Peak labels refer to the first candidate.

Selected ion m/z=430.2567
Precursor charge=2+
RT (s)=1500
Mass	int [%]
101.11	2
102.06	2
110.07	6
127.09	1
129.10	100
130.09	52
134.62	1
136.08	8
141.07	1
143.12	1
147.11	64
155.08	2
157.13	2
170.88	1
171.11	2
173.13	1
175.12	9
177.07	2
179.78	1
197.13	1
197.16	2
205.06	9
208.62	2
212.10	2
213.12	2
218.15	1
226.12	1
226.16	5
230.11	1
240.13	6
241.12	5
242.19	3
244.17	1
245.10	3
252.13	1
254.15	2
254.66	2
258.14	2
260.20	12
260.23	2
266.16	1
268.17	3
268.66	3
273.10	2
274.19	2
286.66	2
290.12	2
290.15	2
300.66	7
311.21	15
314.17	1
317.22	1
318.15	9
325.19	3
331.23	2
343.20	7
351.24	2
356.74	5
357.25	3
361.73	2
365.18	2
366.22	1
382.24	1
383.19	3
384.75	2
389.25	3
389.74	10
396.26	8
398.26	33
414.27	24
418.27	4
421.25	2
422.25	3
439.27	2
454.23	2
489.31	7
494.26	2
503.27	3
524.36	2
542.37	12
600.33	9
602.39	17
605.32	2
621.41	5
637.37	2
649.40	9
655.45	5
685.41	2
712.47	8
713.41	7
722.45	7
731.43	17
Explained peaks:
| m/z | ion |
|---|---|
| 101.11 | imm. K |
| 129.10 | y1-H2O |
| 130.09 | y1-NH3 |
| 141.07 | b2-CH4SO |
| 147.11 | y1 |
| 177.07 | a2 |
| 205.06 | b2 |
| 242.19 | y2-H2O |
| 252.13 | b5++ |
| 254.15 | b3-CH4SO |
| 260.20 | y2 |
| 268.17 | int GPL |
| 290.15 | a3 |
| 300.66 | b6++ |
| 318.15 | b3 |
| 356.74 | y7++ |
| 357.25 | y3 |
| 382.24 | b4-CH4SO |
| 396.26 | y4-H2O |
| 398.26 | p-CH4SO++ |
| 414.27 | y4 |
| 421.25 | p-H2O++ |
| 439.27 | b5-CH4SO |
| 503.27 | b5 |
| 542.37 | y5 |
| 649.40 | b7-CH4SO |
| 655.45 | y6 |
| 712.47 | y7 |
| 713.41 | b7 |
Likeliest peptide: M[+15.9949]GLKGPLK
Confidence in the match: confident
Precursor mass error: -1.0 ppm; Intensity explained: 64%; Cleavages seen: 7 of 7; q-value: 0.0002; Precursor neutral mass: 858.499 Da; Residues the ladder does not order: none
Probably mixed in: KELASALK/2 at m/z 430.27, with b2 258.14, y3 331.23, y4 418.27, y5 489.31, b6 600.33, y6 602.39, y7 731.43

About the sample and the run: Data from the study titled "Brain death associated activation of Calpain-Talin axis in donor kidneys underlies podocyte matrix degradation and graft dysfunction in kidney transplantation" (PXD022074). Species sampled: Homo sapiens. Sample details: run type: fraction series; material: kidney cortex biopsy, pooled; fraction: gel slice 16. The protease here was trypsin. Data were collected on Q Exactive HF.